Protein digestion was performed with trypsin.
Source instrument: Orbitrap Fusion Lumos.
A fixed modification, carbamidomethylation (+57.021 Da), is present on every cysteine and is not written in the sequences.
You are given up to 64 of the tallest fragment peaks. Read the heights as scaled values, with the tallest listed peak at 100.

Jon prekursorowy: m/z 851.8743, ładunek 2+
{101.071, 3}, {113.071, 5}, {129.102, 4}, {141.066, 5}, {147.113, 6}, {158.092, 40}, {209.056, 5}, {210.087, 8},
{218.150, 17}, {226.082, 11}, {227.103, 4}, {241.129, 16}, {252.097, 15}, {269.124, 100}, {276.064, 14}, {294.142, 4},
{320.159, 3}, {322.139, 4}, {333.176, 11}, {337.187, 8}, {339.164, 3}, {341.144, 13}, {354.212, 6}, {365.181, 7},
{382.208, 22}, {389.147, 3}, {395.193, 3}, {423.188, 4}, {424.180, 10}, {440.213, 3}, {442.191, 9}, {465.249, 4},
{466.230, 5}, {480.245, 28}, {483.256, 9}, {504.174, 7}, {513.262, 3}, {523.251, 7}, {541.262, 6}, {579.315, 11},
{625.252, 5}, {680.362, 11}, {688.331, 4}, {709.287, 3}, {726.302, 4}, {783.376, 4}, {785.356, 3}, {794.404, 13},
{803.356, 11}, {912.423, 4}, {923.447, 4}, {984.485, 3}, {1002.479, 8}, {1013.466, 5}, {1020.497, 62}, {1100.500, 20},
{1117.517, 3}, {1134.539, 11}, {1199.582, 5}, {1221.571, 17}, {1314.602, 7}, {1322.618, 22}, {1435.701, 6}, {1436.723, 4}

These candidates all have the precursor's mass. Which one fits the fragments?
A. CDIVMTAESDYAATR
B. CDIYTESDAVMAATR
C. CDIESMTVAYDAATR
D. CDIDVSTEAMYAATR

Choice D, CDIDVSTEAMYAATR. Matched fragment ions of the b and y series: 5 for A, 3 for B, 3 for C and 9 for D.

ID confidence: 0.99
Marked peaks: y1-NH3 at 158.092 | y10 at 1100.500 | b2 at 276.064 | y12 at 1314.602 | b4 at 504.174 | y11 at 1199.582 | y9 at 1013.466 | y7 at 783.376 | y8 at 912.423 | b3 at 389.147